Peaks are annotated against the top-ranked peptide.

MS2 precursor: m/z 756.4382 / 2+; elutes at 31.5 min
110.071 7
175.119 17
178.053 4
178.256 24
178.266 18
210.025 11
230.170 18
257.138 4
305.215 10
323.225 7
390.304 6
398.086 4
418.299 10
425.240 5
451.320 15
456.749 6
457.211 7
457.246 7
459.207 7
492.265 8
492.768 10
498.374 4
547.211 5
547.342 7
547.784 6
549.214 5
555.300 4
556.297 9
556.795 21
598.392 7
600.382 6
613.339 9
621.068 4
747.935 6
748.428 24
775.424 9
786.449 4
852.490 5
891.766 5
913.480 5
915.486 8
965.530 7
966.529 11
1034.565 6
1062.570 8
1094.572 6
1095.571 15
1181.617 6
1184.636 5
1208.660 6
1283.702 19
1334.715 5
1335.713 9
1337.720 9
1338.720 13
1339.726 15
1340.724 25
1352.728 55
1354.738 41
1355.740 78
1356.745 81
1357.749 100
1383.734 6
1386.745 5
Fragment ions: 175.119 [y1], 600.382 [y5], 965.530 [y8], 1094.572 [y9], 547.784 [y9++], 418.299 [b1], 547.342 [b2], 775.424 [b4], 456.749 [b5++], 492.265 [b6++], 556.297 [b7++], 390.304 [a1], 110.071 [H immonium], 305.215 [tag ion], 457.246 [b5++ M+1]
Best match: (+304.21)-LENNHAQLLR
Probability: 90%
Lower-ranked matches: none
Modified residues: a TMTpro tag on the N-terminus
Cleavages seen: 7 of 9
Precursor neutral mass: 1510.862 Da
Residues the ladder does not order: none

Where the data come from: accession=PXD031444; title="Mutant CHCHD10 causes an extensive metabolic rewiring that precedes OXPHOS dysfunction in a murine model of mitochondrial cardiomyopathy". The material is from Mus musculus. Recorded for this sample: material: heart. The sample was digested using trypsin. The measurements used Orbitrap Fusion Lumos as the mass spectrometer and HCD for fragmentation.